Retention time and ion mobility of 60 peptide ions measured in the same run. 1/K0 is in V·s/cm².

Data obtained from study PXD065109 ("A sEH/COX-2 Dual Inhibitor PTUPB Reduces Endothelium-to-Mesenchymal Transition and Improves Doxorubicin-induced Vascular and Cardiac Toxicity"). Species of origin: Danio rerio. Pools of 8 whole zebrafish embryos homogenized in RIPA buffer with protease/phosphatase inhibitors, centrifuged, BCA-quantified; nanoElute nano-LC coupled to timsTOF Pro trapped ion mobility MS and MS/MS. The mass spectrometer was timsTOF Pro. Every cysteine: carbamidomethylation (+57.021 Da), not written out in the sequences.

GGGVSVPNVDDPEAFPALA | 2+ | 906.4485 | 59.2 min | 1.070
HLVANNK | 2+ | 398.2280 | 0.4 min | 0.733
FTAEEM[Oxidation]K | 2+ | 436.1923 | 18.6 min | 0.746
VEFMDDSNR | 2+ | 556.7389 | 53.4 min | 0.860
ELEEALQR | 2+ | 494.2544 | 52.6 min | 0.803
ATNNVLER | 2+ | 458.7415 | 22.7 min | 0.784
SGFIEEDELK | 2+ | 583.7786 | 62.3 min | 0.887
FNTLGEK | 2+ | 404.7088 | 24.0 min | 0.735
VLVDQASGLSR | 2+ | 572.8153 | 54.7 min | 0.851
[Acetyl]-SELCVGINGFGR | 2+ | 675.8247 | 54.2 min | 0.976
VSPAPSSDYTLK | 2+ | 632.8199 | 52.6 min | 0.900
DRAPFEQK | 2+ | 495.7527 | 21.1 min | 0.806
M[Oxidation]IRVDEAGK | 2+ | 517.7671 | 21.0 min | 0.835
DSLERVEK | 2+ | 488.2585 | 20.5 min | 0.807
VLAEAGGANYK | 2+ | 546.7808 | 52.0 min | 0.839
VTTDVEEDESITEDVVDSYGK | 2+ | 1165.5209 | 60.5 min | 1.219
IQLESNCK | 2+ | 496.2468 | 23.0 min | 0.798
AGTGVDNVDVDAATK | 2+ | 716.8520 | 49.8 min | 0.947
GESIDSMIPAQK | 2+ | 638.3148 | 57.7 min | 0.894
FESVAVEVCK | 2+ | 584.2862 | 57.6 min | 0.858
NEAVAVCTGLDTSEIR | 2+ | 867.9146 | 57.3 min | 1.042
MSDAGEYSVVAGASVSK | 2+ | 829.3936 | 53.1 min | 1.039
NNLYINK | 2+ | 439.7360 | 25.0 min | 0.764
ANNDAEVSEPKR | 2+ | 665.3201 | 18.6 min | 0.896
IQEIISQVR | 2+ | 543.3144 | 60.6 min | 0.849
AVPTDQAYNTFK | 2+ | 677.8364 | 53.3 min | 0.926
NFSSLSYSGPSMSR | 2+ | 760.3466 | 61.0 min | 0.976
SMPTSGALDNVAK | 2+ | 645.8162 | 53.6 min | 0.943
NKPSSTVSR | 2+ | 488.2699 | 1.3 min | 0.776
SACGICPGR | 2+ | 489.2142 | 21.3 min | 0.784
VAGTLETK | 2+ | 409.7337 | 20.1 min | 0.724
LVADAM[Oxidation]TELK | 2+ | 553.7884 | 53.0 min | 0.866
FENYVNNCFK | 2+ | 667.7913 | 59.7 min | 0.929
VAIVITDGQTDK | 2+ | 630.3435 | 57.8 min | 0.900
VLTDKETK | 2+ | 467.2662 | 16.4 min | 0.809
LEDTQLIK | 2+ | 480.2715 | 58.4 min | 0.787
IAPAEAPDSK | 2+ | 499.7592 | 21.2 min | 0.795
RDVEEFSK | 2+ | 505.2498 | 21.1 min | 0.816
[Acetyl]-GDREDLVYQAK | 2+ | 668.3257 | 52.3 min | 0.932
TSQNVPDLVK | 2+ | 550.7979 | 53.6 min | 0.830
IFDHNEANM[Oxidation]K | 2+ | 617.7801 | 20.8 min | 0.898
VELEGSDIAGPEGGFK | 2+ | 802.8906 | 61.4 min | 0.985
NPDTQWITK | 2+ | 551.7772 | 57.3 min | 0.836
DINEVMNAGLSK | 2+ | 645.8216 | 55.9 min | 0.903
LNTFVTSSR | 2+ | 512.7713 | 57.3 min | 0.836
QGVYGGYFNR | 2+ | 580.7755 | 61.8 min | 0.870
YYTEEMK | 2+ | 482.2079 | 23.5 min | 0.819
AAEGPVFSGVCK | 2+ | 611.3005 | 57.2 min | 0.876
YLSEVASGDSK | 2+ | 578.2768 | 51.8 min | 0.851
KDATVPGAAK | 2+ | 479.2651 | 17.7 min | 0.791
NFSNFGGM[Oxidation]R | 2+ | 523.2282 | 55.5 min | 0.801
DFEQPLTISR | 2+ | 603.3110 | 60.4 min | 0.870
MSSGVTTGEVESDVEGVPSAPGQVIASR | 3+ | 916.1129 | 57.5 min | 0.979
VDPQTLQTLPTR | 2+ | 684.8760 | 55.3 min | 0.926
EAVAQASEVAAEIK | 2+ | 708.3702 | 55.4 min | 0.970
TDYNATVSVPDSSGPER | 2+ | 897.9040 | 50.0 min | 1.046
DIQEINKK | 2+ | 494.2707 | 19.9 min | 0.808
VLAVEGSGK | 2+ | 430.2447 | 23.0 min | 0.737
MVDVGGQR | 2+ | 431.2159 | 22.2 min | 0.749
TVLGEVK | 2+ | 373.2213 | 57.9 min | 0.723